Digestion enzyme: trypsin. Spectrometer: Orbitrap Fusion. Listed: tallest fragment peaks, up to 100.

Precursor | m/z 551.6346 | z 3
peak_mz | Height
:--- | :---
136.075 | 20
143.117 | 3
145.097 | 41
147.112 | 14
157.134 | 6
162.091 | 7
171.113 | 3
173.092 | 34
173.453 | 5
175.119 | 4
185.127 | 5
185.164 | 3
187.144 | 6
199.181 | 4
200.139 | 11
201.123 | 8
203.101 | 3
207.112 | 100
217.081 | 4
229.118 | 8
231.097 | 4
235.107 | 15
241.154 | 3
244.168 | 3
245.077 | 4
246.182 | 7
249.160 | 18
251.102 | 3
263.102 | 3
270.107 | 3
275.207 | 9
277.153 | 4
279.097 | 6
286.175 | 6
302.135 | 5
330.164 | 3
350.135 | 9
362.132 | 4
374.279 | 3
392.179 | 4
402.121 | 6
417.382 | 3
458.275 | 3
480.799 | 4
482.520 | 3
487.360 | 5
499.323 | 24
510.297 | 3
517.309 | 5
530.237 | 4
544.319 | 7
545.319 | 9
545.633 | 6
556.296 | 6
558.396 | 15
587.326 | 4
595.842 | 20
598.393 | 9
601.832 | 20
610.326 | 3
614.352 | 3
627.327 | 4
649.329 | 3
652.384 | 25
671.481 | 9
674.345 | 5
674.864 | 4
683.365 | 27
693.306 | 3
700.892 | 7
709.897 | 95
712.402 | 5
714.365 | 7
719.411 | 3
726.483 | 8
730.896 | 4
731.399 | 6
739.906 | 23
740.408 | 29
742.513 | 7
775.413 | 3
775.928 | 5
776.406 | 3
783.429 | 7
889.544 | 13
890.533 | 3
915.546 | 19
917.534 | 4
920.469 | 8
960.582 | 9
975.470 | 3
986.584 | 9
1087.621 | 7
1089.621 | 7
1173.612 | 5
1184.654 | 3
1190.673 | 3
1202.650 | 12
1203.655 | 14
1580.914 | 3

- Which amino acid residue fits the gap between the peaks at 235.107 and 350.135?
  Observed 115.028, residue mass 115.027, matched to aspartate (D).

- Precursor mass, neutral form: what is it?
  1651.882 Da, which is the difference m/z − 1.00728 multiplied by 3.

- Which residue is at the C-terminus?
  Lysine, symbol K.

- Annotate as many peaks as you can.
  - 147.11: y(1) +K
- 246.18: y(2) +V
- 499.32: y(5) +PGV
- 598.39: y(6) +V
- 726.48: y(7) +K
- 889.54: y(8) +Y
- 960.58: y(9) +A
- 480.80: y(9) 2+
- 1089.62: y(10) +E
- 545.32: y(10) 2+
- 1190.67: y(11) +T
- 595.84: y(11) 2+
- 652.38: y(12) 2+ +L
- 709.90: y(13) 2+ +D
- 783.43: y(14) 2+ +F
- 235.11: b(2) +SF
- 350.14: b(3) +D
- 693.31: b(6) +LTE
- 587.33: y(11)-NH3 2+
- 700.89: y(13)-H2O 2+
- 207.11: a(2)
- 545.63: precursor-H2O 3+
- 201.12: internal DL-CO
- 203.10: internal TE-CO
- 229.12: internal DL
- 231.10: internal TE
- 263.10: internal FD
- 302.14: internal TEA
- 330.16: internal DLT
- 136.08: imm Y

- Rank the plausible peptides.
  SFDLTEAYKVPGVVK (prob. 0.99)